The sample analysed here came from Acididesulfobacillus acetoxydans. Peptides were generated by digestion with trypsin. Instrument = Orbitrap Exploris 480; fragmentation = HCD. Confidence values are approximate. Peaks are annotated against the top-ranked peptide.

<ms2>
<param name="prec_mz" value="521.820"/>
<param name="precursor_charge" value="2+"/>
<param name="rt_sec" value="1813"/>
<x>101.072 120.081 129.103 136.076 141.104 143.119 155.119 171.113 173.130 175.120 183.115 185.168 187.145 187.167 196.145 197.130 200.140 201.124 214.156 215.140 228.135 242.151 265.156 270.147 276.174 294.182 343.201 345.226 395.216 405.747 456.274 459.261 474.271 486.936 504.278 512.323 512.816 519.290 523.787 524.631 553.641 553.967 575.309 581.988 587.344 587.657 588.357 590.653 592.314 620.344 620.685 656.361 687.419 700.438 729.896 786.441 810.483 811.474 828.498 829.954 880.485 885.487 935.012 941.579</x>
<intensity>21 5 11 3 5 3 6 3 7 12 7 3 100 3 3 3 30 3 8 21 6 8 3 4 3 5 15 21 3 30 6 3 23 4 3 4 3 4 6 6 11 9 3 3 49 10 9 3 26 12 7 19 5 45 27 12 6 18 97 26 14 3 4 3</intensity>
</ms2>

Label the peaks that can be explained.
101.072 is imm(Q) | 143.119 is internal GL-CO | 171.113 is internal GL | 175.120 is y1+ | 187.145 is a2+ | 197.130 is b2-H2O+ | 214.156 is internal IQ-CO | 215.140 is b2+ | 242.151 is internal IQ | 294.182 is y5++ | 343.201 is b3+ | 345.226 is y3+ | 405.747 is y7-H2O++ | 474.271 is y4+ | 512.816 is p-H2O++ | 587.344 is y5+ | 700.438 is y6+ | 810.483 is y7-H2O+ | 811.474 is y7-NH3+ | 828.498 is y7+ | 941.579 is y8+

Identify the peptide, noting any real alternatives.
TIQLLEGLR
ID confidence: very high, 99%

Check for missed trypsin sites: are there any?
None.

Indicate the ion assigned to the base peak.
Assignment for m/z 187.145: a2+, i.e. the first 2 residues (TI), charge 1+, minus CO.